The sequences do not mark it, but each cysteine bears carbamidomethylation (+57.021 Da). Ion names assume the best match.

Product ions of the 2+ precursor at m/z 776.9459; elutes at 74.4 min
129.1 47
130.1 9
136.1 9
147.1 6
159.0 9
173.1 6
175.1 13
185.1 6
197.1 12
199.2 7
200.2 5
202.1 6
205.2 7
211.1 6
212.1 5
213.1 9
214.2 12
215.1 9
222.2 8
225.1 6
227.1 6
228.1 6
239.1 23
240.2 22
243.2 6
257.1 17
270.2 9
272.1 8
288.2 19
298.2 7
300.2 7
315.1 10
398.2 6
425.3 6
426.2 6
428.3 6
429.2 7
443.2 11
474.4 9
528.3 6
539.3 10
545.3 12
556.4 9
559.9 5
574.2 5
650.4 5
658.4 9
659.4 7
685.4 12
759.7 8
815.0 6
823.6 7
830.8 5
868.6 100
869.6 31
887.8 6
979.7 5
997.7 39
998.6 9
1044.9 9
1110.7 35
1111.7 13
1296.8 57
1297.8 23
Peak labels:
  159.0 immonium W
  175.1 y1
  239.1 b2-H2O
  257.1 b2
  270.2 y2-H2O
  288.2 y2
  425.3 b3-H2O
  443.2 b3
  474.4 y4
  539.3 b4-NH3
  545.3 y5
  556.4 b4
  658.4 y6
  685.4 b5
  868.6 y8
  869.6 y8 13C
  979.7 y9-H2O
  997.7 y9
  998.6 y9 13C
  1110.7 y10
  1111.7 y10 13C
  1296.8 y11
  1297.8 y11 13C
Proposed peptide: KQWLEPLLAGEIR 0.99
Formula: C72H117N19O19
Theoretical neutral mass: 1551.8773 Da
Precursor error: -0.0 ppm
Bond coverage: 9 of 12
Residues whose order the peaks leave open: K1-Q2, P6-L7, G10-E11

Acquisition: The biological material was derived from Mycolicibacterium smegmatis. Proteins were proteolysed with trypsin. The measurements were made on Orbitrap Fusion. MS2 resolution: low (0.5 m/z tolerance).